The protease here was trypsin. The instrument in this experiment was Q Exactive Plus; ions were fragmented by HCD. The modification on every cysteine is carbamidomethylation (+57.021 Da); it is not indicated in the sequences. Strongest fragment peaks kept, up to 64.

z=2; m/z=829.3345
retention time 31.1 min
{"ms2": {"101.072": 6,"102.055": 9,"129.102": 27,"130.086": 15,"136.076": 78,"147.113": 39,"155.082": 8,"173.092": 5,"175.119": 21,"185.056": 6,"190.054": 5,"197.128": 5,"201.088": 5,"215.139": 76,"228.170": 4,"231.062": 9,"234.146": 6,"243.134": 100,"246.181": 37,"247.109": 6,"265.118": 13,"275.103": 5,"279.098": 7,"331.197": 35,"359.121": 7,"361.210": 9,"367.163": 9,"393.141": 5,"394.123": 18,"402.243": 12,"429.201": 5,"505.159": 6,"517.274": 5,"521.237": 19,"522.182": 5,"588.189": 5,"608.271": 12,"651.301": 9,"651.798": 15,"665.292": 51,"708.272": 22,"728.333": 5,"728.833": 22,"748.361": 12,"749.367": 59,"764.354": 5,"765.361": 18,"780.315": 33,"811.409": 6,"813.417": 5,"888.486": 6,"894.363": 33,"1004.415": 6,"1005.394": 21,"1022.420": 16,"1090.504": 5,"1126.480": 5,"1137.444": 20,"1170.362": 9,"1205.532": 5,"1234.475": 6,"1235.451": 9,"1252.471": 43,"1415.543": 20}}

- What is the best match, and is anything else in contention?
    IEYN(+0.98)DQNDGSCDVK (secure, 99%)

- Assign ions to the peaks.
  243.134 [b2], 136.076 [immonium Y], 215.139 [a2], 665.292 [y6], 1252.471 [y11], 147.113 [y1], 246.181 [y2], 894.363 [y8], 780.315 [y7], 129.102 [y1-H2O], 708.272 [y12++], 1005.394 [y9-NH3], 1415.543 [y12], 1137.444 [b10], 521.237 [y4], 394.123 [internal-YN(+0.98)D], 1022.420 [y9], 130.086 [y1-NH3], 608.271 [y5], 102.055 [immonium E], 231.062 [internal-N(+0.98)D], 361.210 [y3], 1235.451 [y11-NH3], 359.121 [internal-N(+0.98)DQ], 279.098 [internal-YN(+0.98)], 101.072 [immonium Q], 1004.415 [y9-H2O], 1234.475 [y11-H2O], 522.182 [internal-YN(+0.98)DQ], 228.170 [y2-H2O]

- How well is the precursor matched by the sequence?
  Against the calculated m/z of 829.3359, the error is -1.7 ppm.

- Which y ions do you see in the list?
  y1, y2, y3, y4, y5, y6, y7, y8, y9, y11 and y12.